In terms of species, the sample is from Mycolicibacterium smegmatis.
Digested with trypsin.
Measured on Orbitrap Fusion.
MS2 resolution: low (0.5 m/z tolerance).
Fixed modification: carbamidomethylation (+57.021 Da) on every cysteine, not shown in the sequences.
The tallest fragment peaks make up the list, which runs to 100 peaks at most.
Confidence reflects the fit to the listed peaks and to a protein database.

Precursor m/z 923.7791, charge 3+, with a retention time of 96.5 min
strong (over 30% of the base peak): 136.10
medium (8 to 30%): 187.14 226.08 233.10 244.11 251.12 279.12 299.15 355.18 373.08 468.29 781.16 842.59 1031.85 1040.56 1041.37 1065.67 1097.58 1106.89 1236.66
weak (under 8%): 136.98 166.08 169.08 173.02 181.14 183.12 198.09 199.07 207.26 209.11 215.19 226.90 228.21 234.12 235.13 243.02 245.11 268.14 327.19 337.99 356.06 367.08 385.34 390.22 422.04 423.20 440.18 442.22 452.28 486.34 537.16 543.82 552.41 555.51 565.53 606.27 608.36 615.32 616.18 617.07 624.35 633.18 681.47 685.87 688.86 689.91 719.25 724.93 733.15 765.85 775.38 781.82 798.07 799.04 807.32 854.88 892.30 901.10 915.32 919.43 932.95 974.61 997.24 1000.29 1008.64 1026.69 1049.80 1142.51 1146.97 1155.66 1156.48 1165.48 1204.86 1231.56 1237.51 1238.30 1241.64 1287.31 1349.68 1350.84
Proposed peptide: ENEIM(+15.99)PIQIRPHPYEFSLYYDV, 90%
PTMs: oxidation on M5
Monoisotopic mass: 2768.3156 Da
Cleavages seen: 5 of 21
Protein match: Glutamine synthetase (glnA, A0R079)
Organism: Mycolicibacterium smegmatis
Order not fixed by the main ion series: E1-N2, P6-Y20, D21-V22
What each peak is: 136.10: immonium Y, 233.10: y2, 355.18: b3-18, 373.08: b3, 187.14: b3^2, 468.29: b4-18, 226.08: b2-18, 1040.56: b17-18^2, 244.11: b2, 1142.51: y18^2, 633.18: b5